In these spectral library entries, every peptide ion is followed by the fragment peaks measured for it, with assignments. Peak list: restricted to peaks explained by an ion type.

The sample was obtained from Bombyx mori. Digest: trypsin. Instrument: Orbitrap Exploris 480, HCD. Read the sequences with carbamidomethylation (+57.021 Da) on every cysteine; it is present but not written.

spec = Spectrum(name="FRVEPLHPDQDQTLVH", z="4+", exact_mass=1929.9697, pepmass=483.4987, peaks=[
    (156.078, 100, "y1"),
    (237.136, 6, "y2-H2O"),
    (255.147, 26, "y2"),
    (287.152, 7, "b2-NH3"),
    (304.178, 6, "b2"),
    (326.187, 10, "b8+++"),
    (368.232, 10, "y3"),
    (440.248, 11, "b7++"),
    (469.281, 12, "y4"),
    (532.292, 13, "b4"),
    (537.287, 12, "b9-H2O++"),
    (546.289, 20, "b9++"),
    (580.313, 9, "y5-NH3"),
    (595.288, 52, "y10++"),
    (610.322, 6, "b10++"),
    (667.832, 9, "b11++"),
    (714.439, 12, "a6"),
    (742.431, 29, "b6"),
    (851.494, 11, "a7"),
    (879.492, 36, "b7"),
    (1073.562, 22, "b9-H2O")
])
Estimated probability: 0.90